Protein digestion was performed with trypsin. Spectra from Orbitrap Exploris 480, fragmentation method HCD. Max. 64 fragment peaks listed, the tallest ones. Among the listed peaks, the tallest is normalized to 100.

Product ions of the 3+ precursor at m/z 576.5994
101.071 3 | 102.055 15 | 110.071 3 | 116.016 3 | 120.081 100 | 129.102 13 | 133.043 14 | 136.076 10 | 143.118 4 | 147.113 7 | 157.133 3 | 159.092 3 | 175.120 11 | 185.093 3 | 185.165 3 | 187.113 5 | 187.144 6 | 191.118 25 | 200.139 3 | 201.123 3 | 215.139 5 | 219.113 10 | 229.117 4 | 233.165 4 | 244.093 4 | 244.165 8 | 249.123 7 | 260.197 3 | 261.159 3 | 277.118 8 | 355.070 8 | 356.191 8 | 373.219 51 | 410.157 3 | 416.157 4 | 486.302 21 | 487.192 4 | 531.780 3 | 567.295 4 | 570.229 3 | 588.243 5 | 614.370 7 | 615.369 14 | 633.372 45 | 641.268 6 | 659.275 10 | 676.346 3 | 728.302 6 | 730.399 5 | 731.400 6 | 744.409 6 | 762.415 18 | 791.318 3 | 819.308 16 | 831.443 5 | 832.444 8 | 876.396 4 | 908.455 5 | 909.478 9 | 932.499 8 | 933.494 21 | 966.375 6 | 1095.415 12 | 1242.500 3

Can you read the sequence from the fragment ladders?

The uncharged mass of the precursor at m/z 576.5994 (3+) is 1726.776 Da.

The y series goes from the C-terminus, and its starting value is water plus a proton (19.018):
y1 175.120: +156.102 = R
y3 373.219: +198.099 = a gap (could be P + T, in either order)
y4 486.302: +113.083 = L/I
y5 633.372: +147.070 = F
y6 762.415: +129.043 = E
y7 909.478: +147.063 = F
MH+ exceeds the last y ion by 818.31, corresponding to residues not identified by this step

b series, N-terminal residue first, counted from a proton (1.007):
b(n) 416.157: +415.150 = residues not identified by this step
b(n) 487.192: +71.035 = A
b(n) 588.243: +101.051 = T
b(n) 659.275: +71.032 = A
b(n) 819.308: +160.033 = C(+57.02)
b(n) 966.375: +147.067 = F
b(n) 1095.415: +129.040 = E
b(n) 1242.500: +147.085 = F

Result: [415.150]ATAC(cam)FEFL[198.099]R, incomplete where a mass is shown. Each L may be isoleucine.

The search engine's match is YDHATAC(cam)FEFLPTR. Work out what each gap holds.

415.150 Da is YDH, whose residues add up to 415.149.
198.099 Da is PT, whose residues add up to 198.100.
Calculated mass 1726.777 Da; observed 1726.776 Da.

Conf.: very high, 99%
Fragment ions: immonium E = 102.055, immonium H = 110.071, immonium F = 120.081, immonium C(cam) = 133.043, immonium Y = 136.076, y_1 = 175.120, y_3 2+ = 187.113, int. FL-CO = 233.165, int. FE-CO = 249.123, int. FL = 261.159, int. FE = 277.118, y_3-NH3 = 356.191, y_3 = 373.219, b_7 2+ = 410.157, b_3 = 416.157, y_4 = 486.302, b_4 = 487.192, b_5-H2O = 570.229, b_5 = 588.243, y_5 = 633.372, b_6-H2O = 641.268, b_6 = 659.275, y_6-H2O = 744.409, y_6 = 762.415, a_7 = 791.318, b_7 = 819.308, y_7 = 909.478, b_8 = 966.375, b_9 = 1095.415, b_10 = 1242.500